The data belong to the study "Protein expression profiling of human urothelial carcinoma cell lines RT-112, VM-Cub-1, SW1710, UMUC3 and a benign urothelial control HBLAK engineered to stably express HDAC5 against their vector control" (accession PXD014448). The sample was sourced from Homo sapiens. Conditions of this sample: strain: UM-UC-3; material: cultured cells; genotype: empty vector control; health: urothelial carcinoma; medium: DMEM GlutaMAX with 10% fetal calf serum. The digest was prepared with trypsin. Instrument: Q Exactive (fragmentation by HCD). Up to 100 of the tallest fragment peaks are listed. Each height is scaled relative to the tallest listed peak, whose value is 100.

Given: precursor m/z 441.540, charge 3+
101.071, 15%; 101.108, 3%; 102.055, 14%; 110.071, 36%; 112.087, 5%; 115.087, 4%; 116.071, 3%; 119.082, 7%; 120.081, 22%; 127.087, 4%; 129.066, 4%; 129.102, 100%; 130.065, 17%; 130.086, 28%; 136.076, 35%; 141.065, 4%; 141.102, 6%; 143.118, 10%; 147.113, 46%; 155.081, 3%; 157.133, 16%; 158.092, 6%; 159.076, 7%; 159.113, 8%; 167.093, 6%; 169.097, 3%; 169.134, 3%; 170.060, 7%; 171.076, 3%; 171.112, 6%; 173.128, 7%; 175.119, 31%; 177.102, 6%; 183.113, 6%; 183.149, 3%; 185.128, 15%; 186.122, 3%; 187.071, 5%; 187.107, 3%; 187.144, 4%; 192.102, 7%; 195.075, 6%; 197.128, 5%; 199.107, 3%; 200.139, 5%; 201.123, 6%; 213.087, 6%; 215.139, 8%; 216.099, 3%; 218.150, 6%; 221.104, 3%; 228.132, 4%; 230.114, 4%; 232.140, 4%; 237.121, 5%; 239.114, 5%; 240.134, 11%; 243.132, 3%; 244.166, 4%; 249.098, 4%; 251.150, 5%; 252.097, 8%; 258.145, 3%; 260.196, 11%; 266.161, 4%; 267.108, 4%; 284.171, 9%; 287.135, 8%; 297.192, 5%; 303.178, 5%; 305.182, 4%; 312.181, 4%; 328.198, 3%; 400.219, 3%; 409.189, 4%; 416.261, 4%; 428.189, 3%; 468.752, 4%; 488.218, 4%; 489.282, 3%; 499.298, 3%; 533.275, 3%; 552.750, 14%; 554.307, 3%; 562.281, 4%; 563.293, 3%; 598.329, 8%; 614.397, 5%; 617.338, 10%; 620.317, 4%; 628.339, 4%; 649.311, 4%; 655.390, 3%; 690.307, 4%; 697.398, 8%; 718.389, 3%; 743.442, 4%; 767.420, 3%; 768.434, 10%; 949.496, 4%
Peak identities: 147.113 is y1, 218.150 is y2, 305.182 is y3, 562.281 is y5, 649.311 is y6, 171.112 is b1, 228.132 is b2, 488.218 is b4, 129.102 is y1-H2O, 130.086 is y1-NH3, 201.123 is y2-NH3, 409.189 is y7-H2O^2, 143.118 is a1, 200.139 is a2, 101.071 is Imm-Q, 101.108 is Imm-K, 102.055 is Imm-E
Peptide call: [+57.0215]-LGEMWSEQSAK (prob. 0.80); alternatively other (prob. 0.20)